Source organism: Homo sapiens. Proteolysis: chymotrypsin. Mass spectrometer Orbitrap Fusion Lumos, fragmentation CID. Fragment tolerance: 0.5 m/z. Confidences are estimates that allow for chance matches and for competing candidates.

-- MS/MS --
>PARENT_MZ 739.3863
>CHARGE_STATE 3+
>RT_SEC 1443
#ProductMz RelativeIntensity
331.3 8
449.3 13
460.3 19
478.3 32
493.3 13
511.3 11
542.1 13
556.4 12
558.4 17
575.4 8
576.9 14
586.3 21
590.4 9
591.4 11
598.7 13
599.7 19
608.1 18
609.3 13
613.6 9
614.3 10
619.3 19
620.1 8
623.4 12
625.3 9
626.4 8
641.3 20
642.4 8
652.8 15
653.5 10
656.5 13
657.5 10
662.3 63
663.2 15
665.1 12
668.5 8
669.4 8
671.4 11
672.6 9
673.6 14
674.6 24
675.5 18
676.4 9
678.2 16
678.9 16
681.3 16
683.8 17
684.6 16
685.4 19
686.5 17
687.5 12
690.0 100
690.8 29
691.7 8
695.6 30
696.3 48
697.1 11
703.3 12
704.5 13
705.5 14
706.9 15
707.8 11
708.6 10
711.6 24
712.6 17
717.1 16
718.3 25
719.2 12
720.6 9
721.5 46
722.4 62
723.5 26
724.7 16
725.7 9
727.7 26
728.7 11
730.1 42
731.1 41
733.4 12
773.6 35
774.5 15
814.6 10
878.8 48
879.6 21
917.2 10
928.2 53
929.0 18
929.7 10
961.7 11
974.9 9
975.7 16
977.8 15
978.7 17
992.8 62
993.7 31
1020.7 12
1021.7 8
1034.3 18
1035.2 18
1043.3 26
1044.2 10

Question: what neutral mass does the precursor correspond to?
The m/z less the proton mass (1.00728), all multiplied by 3, is 2215.137 Da.

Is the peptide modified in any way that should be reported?
No, there is none to report.

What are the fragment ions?
662.3: b17+++
671.4: y6+
773.6: b13++
878.8: b15++
928.2: b16++
977.8: y17++
992.8: b17++
1020.7: y9+
1021.7: y9+ 13C
1043.3: y18++ or b18++

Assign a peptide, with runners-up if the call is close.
{"MMAKKHLEINPDHPIVETL": 0.99}

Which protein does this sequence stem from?
Heat shock protein HSP 90-beta (HSP90AB1, P08238), residues 620 to 638.

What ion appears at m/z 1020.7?
m/z 1020.7 is y9+: the last 9 residues (PDHPIVETL), charge 1+.

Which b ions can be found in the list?
b13, b15, b16 and b17.